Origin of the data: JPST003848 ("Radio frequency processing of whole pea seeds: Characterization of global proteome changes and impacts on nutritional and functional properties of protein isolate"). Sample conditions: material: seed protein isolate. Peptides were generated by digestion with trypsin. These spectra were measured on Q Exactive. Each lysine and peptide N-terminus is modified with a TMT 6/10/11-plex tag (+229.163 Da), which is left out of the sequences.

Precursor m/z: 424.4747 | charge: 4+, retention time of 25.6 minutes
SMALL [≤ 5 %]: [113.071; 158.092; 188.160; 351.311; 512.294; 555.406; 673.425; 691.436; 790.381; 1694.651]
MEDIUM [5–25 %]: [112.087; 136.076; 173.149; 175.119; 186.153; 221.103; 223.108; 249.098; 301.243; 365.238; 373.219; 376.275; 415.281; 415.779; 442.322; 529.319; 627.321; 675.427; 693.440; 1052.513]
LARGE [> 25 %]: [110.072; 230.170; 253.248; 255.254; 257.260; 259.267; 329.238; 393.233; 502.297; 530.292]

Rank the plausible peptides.
YHLGTSYDRPTR
Confidence: high
Next best: n/a

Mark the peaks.
- y1, 175.119
- y3, 373.219
- y4, 529.319
- y9, 1052.513
- b1, 393.233
- b2, 530.292
- y1-NH3, 158.092
- y4-NH3, 512.294
- y5-NH3, 627.321
- y6-NH3, 790.381
- a1, 365.238
- a2, 502.297
- immonium H, 110.072
- immonium R-NH3, 112.087
- immonium Y, 136.076
- intact tag, 230.170

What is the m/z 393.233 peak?
The peak at m/z 393.233 comes from b1, that is, the first residue (Y), charge 1+.

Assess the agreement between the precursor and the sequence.
The deviation from the calculated m/z of 424.4758 is -2.5 ppm.

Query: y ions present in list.
y1, y3, y4 and y9.